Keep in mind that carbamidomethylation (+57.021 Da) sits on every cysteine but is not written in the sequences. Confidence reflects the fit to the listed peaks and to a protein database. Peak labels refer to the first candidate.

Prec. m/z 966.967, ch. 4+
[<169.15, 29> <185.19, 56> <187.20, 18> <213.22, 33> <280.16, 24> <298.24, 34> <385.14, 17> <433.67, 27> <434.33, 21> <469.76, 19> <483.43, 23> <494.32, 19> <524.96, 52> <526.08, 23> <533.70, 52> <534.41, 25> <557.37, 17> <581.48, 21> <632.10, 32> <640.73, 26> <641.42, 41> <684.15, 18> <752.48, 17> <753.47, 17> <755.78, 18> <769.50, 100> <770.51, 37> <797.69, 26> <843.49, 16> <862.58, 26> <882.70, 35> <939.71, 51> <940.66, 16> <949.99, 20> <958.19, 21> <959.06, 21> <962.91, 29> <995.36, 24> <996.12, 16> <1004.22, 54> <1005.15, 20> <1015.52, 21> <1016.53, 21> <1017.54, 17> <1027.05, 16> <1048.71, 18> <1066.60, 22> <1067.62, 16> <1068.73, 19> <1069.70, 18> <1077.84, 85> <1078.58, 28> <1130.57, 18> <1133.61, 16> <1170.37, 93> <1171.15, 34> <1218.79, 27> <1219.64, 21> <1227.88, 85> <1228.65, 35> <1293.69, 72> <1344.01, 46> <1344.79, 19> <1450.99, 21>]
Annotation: 434.33 = y4, 843.49 = y8, 1015.52 = y10 +GD, 1130.57 = y11 +D, 684.15 = y13^2 +HV, 797.69 = y15^2 +VQ, 882.70 = y17^2 +GL, 939.71 = y18^2 +N, 1004.22 = y19^2 +E, 1077.84 = y20^2 +F, 1170.37 = y22^2 +GQ, 1227.88 = y23^2 +D, 862.58 = y24^3 +M, 1344.01 = y25^2 +T, 1450.99 = y27^2 +TL, 213.22 = b2 +VI, 641.42 = b6, 769.50 = b7 +Q, 385.14 = b7^2, 483.43 = b9^2 +PV, 1066.60 = b10 +T, 533.70 = b10^2, 1068.73 = y20-H2O^2, 752.48 = b7-NH3, 1048.71 = b10-H2O, 185.19 = a2, 770.51 = b7 13C, 1067.62 = b10 13C
Top candidate: VINKADQPVTLTMDGQFENGLVQHVDGDQGHSASEK [0.99]
Modifications: none
Formula: C163H258N48O59S
Monoisotopic mass: 3863.8384 Da
Share of listed intensity explained: 54%
Cleavages seen: 19 of 35
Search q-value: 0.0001
Precursor neutral mass: 3863.839 Da
Order not shown by the fragments: V1-I2, N3-D6, P8-V9, G15-Q16, G20-L21, V22-Q23, H24-V25, G27-D28, Q29-S32, A33-K36

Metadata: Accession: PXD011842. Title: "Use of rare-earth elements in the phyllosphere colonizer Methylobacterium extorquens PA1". The sample was obtained from Methylorubrum extorquens PA1. Sample details: strain: PA1; material: bacterial cells; setting: in planta (Arabidopsis thaliana phyllosphere). The protein sample was treated with trypsin for digestion. Tandem mass spectra were obtained on Orbitrap Fusion by means of HCD fragmentation. Fragments were measured at unit resolution, so match them within 0.5 m/z.